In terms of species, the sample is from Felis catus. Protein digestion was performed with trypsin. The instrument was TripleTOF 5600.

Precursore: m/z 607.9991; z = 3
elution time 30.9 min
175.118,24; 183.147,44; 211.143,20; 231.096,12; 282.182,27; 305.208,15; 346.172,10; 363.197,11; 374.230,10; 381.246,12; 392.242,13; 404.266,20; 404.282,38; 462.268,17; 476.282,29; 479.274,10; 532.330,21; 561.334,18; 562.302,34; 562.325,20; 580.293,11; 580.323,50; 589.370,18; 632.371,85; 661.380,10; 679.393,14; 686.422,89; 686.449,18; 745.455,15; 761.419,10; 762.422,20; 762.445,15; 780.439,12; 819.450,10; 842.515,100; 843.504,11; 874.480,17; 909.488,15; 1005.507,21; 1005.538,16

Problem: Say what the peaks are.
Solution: 175.118: y1 | 183.147: internal-PI-CO | 211.143: internal-PI | 231.096: internal-TE | 282.182: internal-API | 346.172: y3-NH3 | 363.197: y3 | 381.246: internal-PIAV | 392.242: b1 | 462.268: y4 | 479.274: b2 | 561.334: y5 | 580.323: b3 | 632.371: y6 | 661.380: b4-H2O | 679.393: b4 | 745.455: y7 | 762.422: b5-H2O | 780.439: b5 | 842.515: y8 | 909.488: b6

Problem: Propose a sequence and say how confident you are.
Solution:
#1 (itraq8)-SSTVTEAPIAVVTSR (prob. 99%)

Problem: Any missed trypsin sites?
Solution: No.